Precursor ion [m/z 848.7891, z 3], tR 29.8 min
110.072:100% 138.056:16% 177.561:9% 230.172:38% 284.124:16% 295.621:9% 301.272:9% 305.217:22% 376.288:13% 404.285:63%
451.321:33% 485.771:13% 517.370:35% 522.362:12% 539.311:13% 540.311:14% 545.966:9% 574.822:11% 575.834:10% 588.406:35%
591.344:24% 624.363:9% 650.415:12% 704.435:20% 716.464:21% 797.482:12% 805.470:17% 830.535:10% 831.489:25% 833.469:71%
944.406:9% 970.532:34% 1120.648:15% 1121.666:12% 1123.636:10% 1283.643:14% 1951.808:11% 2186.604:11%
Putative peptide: [TMTpro]-ATNIEHHPGELEDFQAK[TMTpro]
Probability: 99%
Competing matches: nothing close
Mods: a TMTpro tag on the N-terminus and a TMTpro tag on K17
Calculated monoisotopic mass: 2543.3265 Da
Matched intensity: 45%
Backbone bonds with an ion: 8 of 16
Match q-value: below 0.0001
Observed mass: 2543.345 Da
Order not shown by the fragments: A1-N3, H7-D13
Assignments:
| m/z | ion |
|---|---|
| 451.321 | y1 |
| 522.362 | y2 |
| 650.415 | y3 |
| 797.482 | y4 |
| 591.344 | b3 |
| 704.435 | b4 |
| 833.469 | b5 |
| 970.532 | b6 |
| 485.771 | b6 2+ |
| 284.124 | int PGE |
| 110.072 | immonium H |
| 305.217 | cleaved tag |

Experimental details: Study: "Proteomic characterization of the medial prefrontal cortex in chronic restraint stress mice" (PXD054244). Organism(s): Mus musculus. Experimental condition: material: medial prefrontal cortex. Cleaved with trypsin. The instrument was Orbitrap Fusion Lumos.